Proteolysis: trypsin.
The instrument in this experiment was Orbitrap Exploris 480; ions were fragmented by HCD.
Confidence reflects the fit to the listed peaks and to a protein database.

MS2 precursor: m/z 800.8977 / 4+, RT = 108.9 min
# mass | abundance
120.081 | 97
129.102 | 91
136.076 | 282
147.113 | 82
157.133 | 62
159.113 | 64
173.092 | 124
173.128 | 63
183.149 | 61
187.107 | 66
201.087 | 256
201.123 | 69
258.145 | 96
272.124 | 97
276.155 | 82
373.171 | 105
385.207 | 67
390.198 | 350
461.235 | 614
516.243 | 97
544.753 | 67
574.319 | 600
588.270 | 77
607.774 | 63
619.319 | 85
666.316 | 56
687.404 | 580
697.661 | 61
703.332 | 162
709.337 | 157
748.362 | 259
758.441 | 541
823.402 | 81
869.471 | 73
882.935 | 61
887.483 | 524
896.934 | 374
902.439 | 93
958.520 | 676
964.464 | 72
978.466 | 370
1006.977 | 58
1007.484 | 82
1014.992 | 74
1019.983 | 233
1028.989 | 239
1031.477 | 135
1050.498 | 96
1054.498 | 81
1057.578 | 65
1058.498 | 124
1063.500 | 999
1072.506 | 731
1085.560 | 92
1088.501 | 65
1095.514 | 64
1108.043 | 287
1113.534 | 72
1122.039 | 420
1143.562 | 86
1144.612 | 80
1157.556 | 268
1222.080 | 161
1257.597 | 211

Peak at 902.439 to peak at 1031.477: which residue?
The two peaks differ by 129.038; this matches glutamate (E), residue mass 129.043.

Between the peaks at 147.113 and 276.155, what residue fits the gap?
The gap is 129.042, which matches glutamate (E), residue mass 129.043.

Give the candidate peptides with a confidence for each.
VTFRDEPGEGSGVARSFYTSVAEALLANEK, probability 90%

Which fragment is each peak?
ion	m/z
b20-18^2	1063.500
b20^2	1072.506
y9	958.520
y4	461.235
y5	574.319
y6	687.404
y7	758.441
y8	887.483
b21^2	1122.039
b17^2	896.934
b18^2	978.466
y3	390.198
immonium Y	136.076
b22^2	1157.556
b6	748.362
AE internal	201.087
b19^2	1028.989
b19-18^2	1019.983
b24^2	1257.597
b23^2	1222.080
b9	1031.477
AE-28 internal	173.092
y3-17	373.171
immonium F	120.081
AEA internal	272.124
b9^2	516.243
y2-18	258.145
b8	902.439
y21^2	1085.560
y1-18	129.102
b5	619.319
y1	147.113
y2	276.155
b16^2	823.402
y11	1144.612
b11^2	588.270
y8-18	869.471
b21-17^2	1113.534
b2	201.123
b10^2	544.753
AEAL internal	385.207
SV internal	187.107
b10	1088.501
SV-28 internal	159.113
b12-18^2	607.774
a2	173.128
b13^2	666.316

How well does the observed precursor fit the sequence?
Calculated m/z 800.9019 implies an error of -5.3 ppm.

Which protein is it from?
HECT-type E3 ubiquitin transferase (LOC113492745, A0A7E5VD20), residues 2340 to 2369.

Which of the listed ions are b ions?
b2, b5, b6, b8, b9, b10, b11, b13, b16, b17, b18, b19, b20, b21, b22, b23 and b24.

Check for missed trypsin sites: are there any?
Missed cleavages: 2; C-terminal to R4 and R15.